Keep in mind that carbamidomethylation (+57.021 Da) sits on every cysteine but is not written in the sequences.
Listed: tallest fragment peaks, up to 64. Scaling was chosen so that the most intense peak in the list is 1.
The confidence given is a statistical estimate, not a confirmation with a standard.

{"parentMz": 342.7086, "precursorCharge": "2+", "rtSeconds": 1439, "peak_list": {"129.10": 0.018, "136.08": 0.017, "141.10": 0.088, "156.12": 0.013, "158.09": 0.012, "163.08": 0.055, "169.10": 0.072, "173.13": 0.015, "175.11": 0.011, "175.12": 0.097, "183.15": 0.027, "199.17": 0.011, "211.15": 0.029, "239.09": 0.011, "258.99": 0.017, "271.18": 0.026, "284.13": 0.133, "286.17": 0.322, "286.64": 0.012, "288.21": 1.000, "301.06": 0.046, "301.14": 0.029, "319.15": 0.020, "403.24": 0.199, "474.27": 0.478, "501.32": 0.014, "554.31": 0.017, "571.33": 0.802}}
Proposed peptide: IPADLR
Confidence: 35%
Other possibilities: LPADIR [35%]; LPADLR [15%]; IPADIR [15%]
The sequence fits with Ile and with Leu.
Observed mass: 683.403 Da
Peak annotations, assuming the first:
ion	m/z
y2	288.21
y5	571.33
y4	474.27
y5++	286.17
y3	403.24
PAD internal	284.13
y1	175.12
PA-CO internal	141.10
PA internal	169.10
b2	211.15
a2	183.15
y2-NH3	271.18
y5-NH3	554.31
y1-NH3	158.09

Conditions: The sample was prepared from Homo sapiens. Proteins were cut into peptides with trypsin. Fragmentation method: HCD.